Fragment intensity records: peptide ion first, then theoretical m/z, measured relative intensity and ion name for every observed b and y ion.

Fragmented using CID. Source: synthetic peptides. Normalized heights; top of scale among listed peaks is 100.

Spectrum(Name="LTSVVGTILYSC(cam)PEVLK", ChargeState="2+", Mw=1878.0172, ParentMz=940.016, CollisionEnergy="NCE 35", masses=[302.171, 359.265, 401.239, 488.308, 500.308, 557.329, 585.361, 611.331, 658.377, 690.366, 739.900, 745.391, 771.461, 789.434, 832.423, 883.474, 884.545, 995.487, 1047.609, 1108.571, 1134.641, 1221.655, 1294.671, 1322.702, 1379.724, 1391.724, 1478.792, 1520.766, 1577.861, 1619.835, 1664.893, 1732.919], heights=[1, 2, 2, 1, 4, 2, 21, 1, 4, 1, 1, 64, 13, 1, 57, 1, 12, 90, 9, 100, 10, 21, 6, 10, 35, 1, 10, 3, 1, 7, 1, 3], label=["b3", "y3", "b4", "y4", "b5", "b6", "y5", "y10^2", "b7", "y12^2", "y13^2", "y6", "b8", "y14^2", "y7", "y16^2", "b9", "y8", "b10", "y9", "b11", "y10", "b12", "y11", "y12", "b13", "y13", "b14", "y14", "b15", "y15", "b16"])

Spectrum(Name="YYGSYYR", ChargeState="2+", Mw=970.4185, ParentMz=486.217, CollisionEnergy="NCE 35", masses=[175.119, 323.153, 327.134, 338.182, 384.155, 404.685, 471.187, 501.246, 588.278, 634.251, 645.299, 797.314, 808.362], heights=[1, 1, 29, 2, 3, 1, 2, 4, 4, 1, 100, 1, 6], label=["y1", "y5^2", "b2", "y2", "b3", "y6^2", "b4", "y3", "y4", "b5", "y5", "b6", "y6"])

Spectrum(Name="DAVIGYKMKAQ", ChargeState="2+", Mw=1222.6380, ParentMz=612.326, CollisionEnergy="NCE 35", masses=[187.071, 218.114, 286.140, 303.176, 346.208, 374.205, 384.707, 399.224, 413.218, 456.245, 469.760, 477.249, 519.294, 539.292, 554.813, 605.344, 619.309, 747.404, 768.407, 825.429, 878.444, 938.513, 1006.539, 1037.581, 1077.576, 1108.618], heights=[10, 5, 36, 1, 6, 1, 2, 5, 9, 4, 66, 15, 21, 8, 29, 16, 3, 2, 22, 100, 8, 38, 17, 2, 16, 1], label=["b2", "y2", "b3", "y5^2", "y3", "b7^2", "y6^2", "b4", "y7^2", "b5", "y8^2", "y4", "y9^2", "b10^2", "y10^2", "y5", "b6", "b7", "y6", "y7", "b8", "y8", "b9", "y9", "b10", "y10"])

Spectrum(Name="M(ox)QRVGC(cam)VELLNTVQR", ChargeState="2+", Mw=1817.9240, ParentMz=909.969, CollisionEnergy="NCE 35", masses=[276.101, 303.178, 402.246, 422.256, 424.199, 432.202, 503.294, 531.271, 536.311, 545.263, 588.292, 616.327, 617.337, 694.372, 709.350, 730.421, 748.323, 758.884, 772.422, 822.913, 836.452, 843.505, 847.391, 972.547, 976.434, 1071.616, 1089.518, 1202.602, 1231.646, 1288.668, 1316.645, 1387.736, 1417.693, 1516.761, 1543.837, 1644.820, 1671.896], heights=[2, 7, 6, 5, 5, 7, 14, 8, 6, 7, 2, 5, 23, 7, 10, 24, 7, 8, 21, 9, 25, 100, 40, 26, 39, 19, 14, 19, 10, 51, 8, 42, 7, 14, 1, 43, 1], label=["b2", "y2", "y3", "y7^2", "b7^2", "b3", "y4", "b4", "y9^2", "b9^2", "b5", "y10^2", "y5", "y12^2", "b12^2", "y6", "b6", "b13^2", "y13^2", "b14^2", "y14^2", "y7", "b7", "y8", "b8", "y9", "b9", "b10", "y10", "y11", "b11", "y12", "b12", "b13", "y13", "b14", "y14"])

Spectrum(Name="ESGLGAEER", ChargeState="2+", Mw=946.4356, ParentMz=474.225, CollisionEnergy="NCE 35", masses=[175.119, 217.082, 274.103, 304.162, 337.677, 366.188, 387.187, 409.704, 433.204, 444.209, 504.241, 515.246, 561.263, 644.289, 674.347, 731.368, 773.331, 818.400], heights=[3, 2, 1, 14, 5, 7, 6, 1, 42, 1, 19, 1, 100, 1, 2, 7, 1, 1], label=["y1", "b2", "b3", "y2", "y6^2", "y7^2", "b4", "y8^2", "y3", "b5", "y4", "b6", "y5", "b7", "y6", "y7", "b8", "y8"])

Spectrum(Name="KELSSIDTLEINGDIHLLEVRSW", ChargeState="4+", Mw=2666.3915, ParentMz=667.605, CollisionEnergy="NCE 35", masses=[224.619, 229.634, 338.674, 384.889, 442.238, 451.758, 545.293, 558.793, 576.830, 615.335, 626.998, 632.339, 658.377, 662.854, 664.693, 672.356, 676.341, 700.867, 708.376, 719.875, 758.380, 766.397, 773.404, 776.418, 789.425, 814.923, 821.774, 840.939, 874.452, 883.452, 897.481, 902.509, 939.994, 948.005, 987.536, 996.536, 1005.518, 1039.568, 1061.057, 1062.060, 1105.576, 1110.592, 1116.578, 1152.652, 1188.642, 1205.634, 1229.662, 1267.679, 1324.701, 1343.705, 1438.744, 1515.754], heights=[1, 1, 1, 1, 1, 1, 13, 11, 17, 7, 2, 5, 2, 1, 1, 4, 31, 3, 25, 100, 3, 1, 12, 83, 15, 3, 12, 95, 30, 12, 18, 11, 23, 6, 19, 6, 8, 2, 2, 4, 1, 1, 26, 1, 1, 1, 1, 1, 1, 1, 1, 1], label=["y3^2", "b4^2", "y5^2", "y9^3", "y11^3", "y7^2", "b5", "b10^2", "y9^2", "b11^2", "b17^3", "y16^3", "b6", "y11^2", "b18^3", "b12^2", "y5", "b13^2", "y18^3", "y12^2", "b14^2", "y20^3", "b7", "y13^2", "y6", "b15^2", "b22^3", "y14^2", "b8", "b16^2", "y15^2", "y7", "b17^2", "y16^2", "b9", "b18^2", "y17^2", "y8", "b19^2", "y18^2", "y19^2", "b20^2", "b10", "y9", "b21^2", "y21^2", "b11", "y10", "y11", "b12", "y12", "b14"])

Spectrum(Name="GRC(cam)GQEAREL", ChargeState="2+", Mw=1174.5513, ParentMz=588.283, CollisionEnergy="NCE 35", masses=[214.130, 261.145, 280.124, 309.166, 374.160, 380.164, 417.246, 431.182, 458.214, 481.722, 488.283, 522.736, 559.241, 559.772, 617.325, 688.283, 745.384, 759.320, 802.405, 962.436], heights=[9, 1, 1, 1, 5, 1, 9, 8, 33, 7, 100, 36, 12, 12, 11, 95, 6, 19, 22, 26], label=["b2", "y2", "b5^2", "y5^2", "b3", "b7^2", "y3", "b4", "b8^2", "y8^2", "y4", "b9^2", "b5", "y9^2", "y5", "b6", "y6", "b7", "y7", "y8"])

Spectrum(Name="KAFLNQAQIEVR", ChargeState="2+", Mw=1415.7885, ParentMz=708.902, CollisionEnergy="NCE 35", masses=[200.139, 274.187, 347.208, 351.700, 358.208, 387.219, 403.230, 422.238, 451.248, 460.292, 479.259, 507.790, 516.314, 535.801, 572.311, 574.335, 609.336, 621.846, 644.373, 702.393, 715.410, 773.430, 843.468, 901.489, 957.511, 1014.573, 1070.595, 1143.616, 1217.664, 1242.684, 1288.701], heights=[1, 43, 5, 1, 1, 1, 20, 1, 1, 20, 2, 2, 20, 4, 3, 10, 8, 1, 34, 4, 34, 9, 48, 11, 100, 13, 46, 48, 44, 13, 37], label=["b2", "y2", "b3", "b6^2", "y6^2", "b7^2", "y3", "y7^2", "b8^2", "b4", "y8^2", "b9^2", "y4", "y9^2", "b10^2", "b5", "y10^2", "b11^2", "y5", "b6", "y6", "b7", "y7", "b8", "y8", "b9", "y9", "b10", "y10", "b11", "y11"])